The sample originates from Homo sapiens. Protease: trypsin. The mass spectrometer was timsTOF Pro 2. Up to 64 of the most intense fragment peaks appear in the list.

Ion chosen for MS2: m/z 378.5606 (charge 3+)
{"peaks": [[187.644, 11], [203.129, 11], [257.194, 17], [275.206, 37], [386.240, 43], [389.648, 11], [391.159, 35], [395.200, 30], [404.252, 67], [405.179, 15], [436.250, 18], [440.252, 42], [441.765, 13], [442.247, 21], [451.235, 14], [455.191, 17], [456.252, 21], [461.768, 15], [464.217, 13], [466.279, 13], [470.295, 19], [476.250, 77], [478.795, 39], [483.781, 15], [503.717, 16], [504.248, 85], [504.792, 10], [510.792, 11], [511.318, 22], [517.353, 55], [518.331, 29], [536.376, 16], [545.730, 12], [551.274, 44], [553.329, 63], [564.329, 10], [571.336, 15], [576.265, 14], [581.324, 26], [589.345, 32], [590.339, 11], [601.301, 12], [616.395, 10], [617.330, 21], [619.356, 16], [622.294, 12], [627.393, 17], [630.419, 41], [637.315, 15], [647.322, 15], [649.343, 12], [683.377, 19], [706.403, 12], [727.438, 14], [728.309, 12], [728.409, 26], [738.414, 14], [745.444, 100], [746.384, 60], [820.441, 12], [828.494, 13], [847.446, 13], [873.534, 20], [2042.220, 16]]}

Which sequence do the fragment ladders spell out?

The 3+ precursor ion, m/z 378.5606, has neutral mass 1132.660 Da.

The y series is read from the C-terminus and starts from water plus a proton (19.018):
y2 275.206: +256.188 = tentatively K + K
y3 404.252: +129.046 = E
y5 630.419: +226.167 = tentatively L/I + L/I
y6 745.444: +115.025 = D
y7 873.534: +128.090 = K
From the final y ion to the whole peptide (MH+): 260.13 = maybe F + L/I, or L/I + M(+15.99), or P + Y; order not shown

b ions read from the N-terminal end; the starting point is a proton (1.007):
b(n) 504.248: +503.241 = an unread stretch
b(n) 617.330: +113.082 = L/I

From b 617.330, y 404.252 and the neutral mass: 113.09 = L/I

Combined: [gap 260.13]KDLLE[gap 256.188]. These steps give only the mass of each gap. I and L are not distinguished.

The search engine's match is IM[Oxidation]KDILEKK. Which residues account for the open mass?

260.13: IM[Oxidation], 260.119 by calculation
256.188: KK, 256.190 by calculation
Peptide mass: 1132.653 Da (calculated).

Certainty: near certain
Annotated peaks: 275.21 (y2), 386.24 (y3-H2O), 404.25 (y3), 440.25 (b4-CH4SO), 470.30 (int. KDIL), 476.25 (a4), 478.80 (y8-CH4SO^2), 504.25 (b4), 510.79 (y8^2), 617.33 (b5), 630.42 (y5), 727.44 (y6-H2O), 728.41 (y6-NH3), 745.44 (y6), 873.53 (y7)